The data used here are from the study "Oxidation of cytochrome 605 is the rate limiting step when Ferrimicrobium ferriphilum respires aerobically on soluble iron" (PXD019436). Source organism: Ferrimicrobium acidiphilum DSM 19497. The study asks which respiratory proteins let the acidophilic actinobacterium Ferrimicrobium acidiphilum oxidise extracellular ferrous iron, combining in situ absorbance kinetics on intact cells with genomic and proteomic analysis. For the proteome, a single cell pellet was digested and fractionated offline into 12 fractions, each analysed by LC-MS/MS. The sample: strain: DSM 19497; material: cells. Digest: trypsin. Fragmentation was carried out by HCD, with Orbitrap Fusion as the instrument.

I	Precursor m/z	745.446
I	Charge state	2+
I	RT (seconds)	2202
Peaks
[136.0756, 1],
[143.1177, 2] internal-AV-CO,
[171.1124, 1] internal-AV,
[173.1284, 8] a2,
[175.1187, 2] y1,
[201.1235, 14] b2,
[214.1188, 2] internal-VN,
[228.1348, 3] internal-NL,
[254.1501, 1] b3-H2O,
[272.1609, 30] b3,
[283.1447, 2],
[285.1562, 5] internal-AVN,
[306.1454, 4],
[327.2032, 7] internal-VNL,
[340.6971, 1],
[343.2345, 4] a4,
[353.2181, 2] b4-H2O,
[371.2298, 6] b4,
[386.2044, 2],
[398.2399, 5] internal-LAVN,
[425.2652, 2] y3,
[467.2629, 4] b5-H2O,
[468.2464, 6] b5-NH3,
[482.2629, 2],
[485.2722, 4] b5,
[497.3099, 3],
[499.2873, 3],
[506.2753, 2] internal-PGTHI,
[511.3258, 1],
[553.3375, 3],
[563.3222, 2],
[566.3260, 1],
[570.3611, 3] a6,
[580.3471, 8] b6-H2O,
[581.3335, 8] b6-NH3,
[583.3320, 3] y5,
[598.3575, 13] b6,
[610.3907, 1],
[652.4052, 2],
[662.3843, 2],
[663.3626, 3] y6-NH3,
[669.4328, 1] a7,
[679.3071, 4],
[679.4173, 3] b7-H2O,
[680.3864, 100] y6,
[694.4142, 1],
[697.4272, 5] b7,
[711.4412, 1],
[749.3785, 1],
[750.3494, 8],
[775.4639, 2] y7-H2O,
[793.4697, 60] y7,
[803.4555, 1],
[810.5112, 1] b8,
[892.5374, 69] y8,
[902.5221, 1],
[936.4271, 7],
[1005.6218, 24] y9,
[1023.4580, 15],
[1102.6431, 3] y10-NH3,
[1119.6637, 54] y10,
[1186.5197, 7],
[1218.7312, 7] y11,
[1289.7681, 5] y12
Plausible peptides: {"SLAVNLVIPGTHIR": "high, 99%"}
Mods: none
Chemical formula: C67H116N20O18
Monoisotopic mass: 1488.8776 Da
Backbone bonds with an ion: 10 of 13
Protein: Cell shape-determining protein MreC (mreC, A0A0D8FXX3)
Location: 201-214
Taxon: Ferrimicrobium acidiphilum
Measured neutral mass: 1488.877 Da
Residues whose order the peaks leave open: S1-L2, G10-T11, H12-I13
Probably co-isolated: SAFYSWASNMEAK, charge 2, m/z 746.33; its peaks: b3 306.15, y6 679.31, y7 750.35, y8 936.43, y9 1023.46, y10 1186.52